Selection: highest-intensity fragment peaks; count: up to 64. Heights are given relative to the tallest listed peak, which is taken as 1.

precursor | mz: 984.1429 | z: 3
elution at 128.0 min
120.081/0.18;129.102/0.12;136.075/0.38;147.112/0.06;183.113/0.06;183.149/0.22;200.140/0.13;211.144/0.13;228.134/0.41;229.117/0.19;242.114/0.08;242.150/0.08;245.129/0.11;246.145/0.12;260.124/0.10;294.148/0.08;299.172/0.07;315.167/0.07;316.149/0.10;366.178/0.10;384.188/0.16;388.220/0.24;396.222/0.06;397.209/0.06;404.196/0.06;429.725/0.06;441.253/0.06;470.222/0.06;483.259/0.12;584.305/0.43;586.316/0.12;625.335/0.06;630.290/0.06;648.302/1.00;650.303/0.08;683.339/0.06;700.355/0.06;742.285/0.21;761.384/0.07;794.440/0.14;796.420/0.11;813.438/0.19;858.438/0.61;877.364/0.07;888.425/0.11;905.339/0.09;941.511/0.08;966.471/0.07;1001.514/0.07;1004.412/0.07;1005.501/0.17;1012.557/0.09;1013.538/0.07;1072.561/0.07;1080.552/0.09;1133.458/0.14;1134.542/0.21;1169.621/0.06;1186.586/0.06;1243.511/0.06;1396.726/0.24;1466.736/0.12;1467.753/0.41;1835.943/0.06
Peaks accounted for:
immonium F 120.081
y1-H2O 129.102
immonium Y 136.075
y1 147.112
b3-H2O 242.114
b3 260.124
y2 294.148
int(AIN) 299.172
int(PIGE) 397.209
y3-H2O 404.196
y7^2 429.725
b5-NH3 470.222
y5-CH4SO 584.305
b6 586.316
y5-H2O 630.290
y5 648.302
b7-NH3 683.339
b7 700.355
y6 761.384
y7-CH4SO 794.440
b8-NH3 796.420
b8 813.438
y7 858.438
y8-CH4SO 941.511
y8 1005.501
y9 1134.542
y10-CH4SO 1169.621
Best match: STAINVNLPIGEDDDYVEFPIPEQM(+15.99)K
Reliability: probable
Mods: oxidation on M25
Molecular formula: C130H200N30O46S
Theoretical neutral mass: 2949.3954 Da
Mass error: +3.9 ppm
Matched intensity: 50%
Bonds covered: 11 of 25
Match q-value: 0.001
Precursor neutral mass: 2949.407 Da

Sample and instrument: Digestion enzyme: trypsin. Note that fragmentation was by HCD.